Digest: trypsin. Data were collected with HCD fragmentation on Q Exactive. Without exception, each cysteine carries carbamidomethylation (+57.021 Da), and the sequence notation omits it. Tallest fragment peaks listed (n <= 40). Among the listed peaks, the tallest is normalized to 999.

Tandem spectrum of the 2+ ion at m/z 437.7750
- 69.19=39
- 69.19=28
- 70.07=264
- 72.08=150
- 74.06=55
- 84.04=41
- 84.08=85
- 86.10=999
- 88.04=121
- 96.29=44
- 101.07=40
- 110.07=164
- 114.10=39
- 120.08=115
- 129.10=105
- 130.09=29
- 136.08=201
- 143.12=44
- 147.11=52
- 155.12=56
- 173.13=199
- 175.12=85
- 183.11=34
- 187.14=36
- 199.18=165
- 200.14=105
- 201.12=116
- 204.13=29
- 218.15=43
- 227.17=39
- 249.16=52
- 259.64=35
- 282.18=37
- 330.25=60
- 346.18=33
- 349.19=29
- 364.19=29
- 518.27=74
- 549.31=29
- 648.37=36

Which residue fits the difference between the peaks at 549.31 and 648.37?
The gap amounts to 99.06; the matching residue is valine (V) at residue mass 99.07.

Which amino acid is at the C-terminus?
Lysine, written K.

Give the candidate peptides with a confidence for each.
IIVSLMAK, very high, 99%

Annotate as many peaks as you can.
imm. V = 72.08 | imm. K-NH3 = 84.08 | imm. L/I = 86.10 | y1-H2O = 129.10 | y1-NH3 = 130.09 | y1 = 147.11 | a2 = 199.18 | y2-H2O = 200.14 | y2-NH3 = 201.12 | y2 = 218.15 | b2 = 227.17 | y3 = 349.19 | y5 = 549.31 | y6 = 648.37

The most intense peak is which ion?
The peak at m/z 86.10 is imm. L/I: the immonium ion of leucine or isoleucine.

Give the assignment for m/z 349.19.
The ion y3 gives the peak at m/z 349.19; it corresponds to the last 3 residues (MAK), charge 1+.

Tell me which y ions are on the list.
y1, y2, y3, y5 and y6.

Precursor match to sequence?
Calc. m/z 437.7752, error -0.4 ppm.